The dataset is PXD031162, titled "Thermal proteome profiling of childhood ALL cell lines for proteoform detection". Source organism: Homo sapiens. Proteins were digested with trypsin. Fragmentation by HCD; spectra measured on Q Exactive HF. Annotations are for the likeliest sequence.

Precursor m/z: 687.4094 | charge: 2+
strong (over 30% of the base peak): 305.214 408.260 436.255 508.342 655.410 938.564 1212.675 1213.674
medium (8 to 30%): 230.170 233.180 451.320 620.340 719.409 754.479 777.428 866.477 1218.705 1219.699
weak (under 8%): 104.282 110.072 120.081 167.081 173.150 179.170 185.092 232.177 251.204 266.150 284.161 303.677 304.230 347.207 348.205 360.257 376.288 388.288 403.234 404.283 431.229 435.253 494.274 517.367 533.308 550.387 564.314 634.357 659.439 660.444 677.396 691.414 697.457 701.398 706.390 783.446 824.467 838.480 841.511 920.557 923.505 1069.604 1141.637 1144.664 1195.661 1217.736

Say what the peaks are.
436.255 -> b(1) | 938.564 -> y(6) | 408.260 -> a(1) | 305.214 -> cleaved tag | 655.410 -> y(3) | 508.342 -> y(2) | 451.320 -> y(1) | 719.409 -> b(4) | 620.340 -> b(3) | 866.477 -> b(5) | 754.479 -> y(4) | 691.414 -> a(4) | 841.511 -> y(5) | 266.150 -> internal PSV-H2O | 284.161 -> internal PSV | 185.092 -> internal PS | 923.505 -> b(6) | 920.557 -> y(6)-H2O | 701.398 -> b(4)-H2O | 167.081 -> internal PS-H2O | 838.480 -> a(5) | 431.229 -> internal PSVF | 533.308 -> b(2) | 120.081 -> immonium F

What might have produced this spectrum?
(tmtpro)-MPSVFGK(tmtpro)
How sure: very high